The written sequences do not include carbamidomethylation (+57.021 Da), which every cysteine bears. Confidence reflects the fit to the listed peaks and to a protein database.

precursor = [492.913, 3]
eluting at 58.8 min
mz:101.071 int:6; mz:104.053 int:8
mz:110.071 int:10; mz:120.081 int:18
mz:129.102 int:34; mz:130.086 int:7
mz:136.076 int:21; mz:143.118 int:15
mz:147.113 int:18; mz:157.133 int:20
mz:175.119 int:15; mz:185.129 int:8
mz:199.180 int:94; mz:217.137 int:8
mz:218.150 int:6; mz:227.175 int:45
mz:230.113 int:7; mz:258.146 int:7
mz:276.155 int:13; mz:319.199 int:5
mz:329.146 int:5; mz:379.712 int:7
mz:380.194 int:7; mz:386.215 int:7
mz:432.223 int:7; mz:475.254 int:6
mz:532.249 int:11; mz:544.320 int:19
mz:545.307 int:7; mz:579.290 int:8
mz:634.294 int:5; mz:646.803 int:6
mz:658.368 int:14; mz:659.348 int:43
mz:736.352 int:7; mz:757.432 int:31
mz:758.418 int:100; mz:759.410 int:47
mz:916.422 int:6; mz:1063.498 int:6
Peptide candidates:
1. ALTQFAEHFGAER (0.99)
Modified residues: none
Molecular formula: C66H97N19O20
Calculated monoisotopic mass: 1475.7157 Da
Share of listed intensity explained: 17%
Bond coverage: 6 of 12
Source protein: Ribosomal RNA small subunit methyltransferase I (rsmI, A0A3E4KSW9)
Residues: 167-179
Species: Bacteroides intestinalis
Stretches of unproven order: A1-L2, T3-Q4, A6-H8, G10-E12
What each peak is:
- 101.071: imm. Q
- 110.071: imm. H
- 120.081: imm. F
- 157.133: a2
- 175.119: y1
- 185.129: b2
- 432.223: y4
- 532.249: y9²⁺
- 579.290: y5
- 646.803: y11²⁺
- 916.422: y8
- 1063.498: y9

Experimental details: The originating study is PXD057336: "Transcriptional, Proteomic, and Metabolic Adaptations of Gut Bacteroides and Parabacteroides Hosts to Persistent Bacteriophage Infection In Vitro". The study asks how gut Bacteroides and Parabacteroides hosts adapt to persistent phage infection (crAss-like and other phages), allowing phage and host to coexist. Four phage-host pairs were serially co-cultured with phage, or without phage as controls, for 5 days in FAB medium, with 4 biological replicates each. Cell pellets and culture supernatants were collected at mid-log phase on day 5 for proteomics. Proteins were proteolysed with trypsin. Precursors were fragmented using HCD; instrument: Orbitrap Exploris 480.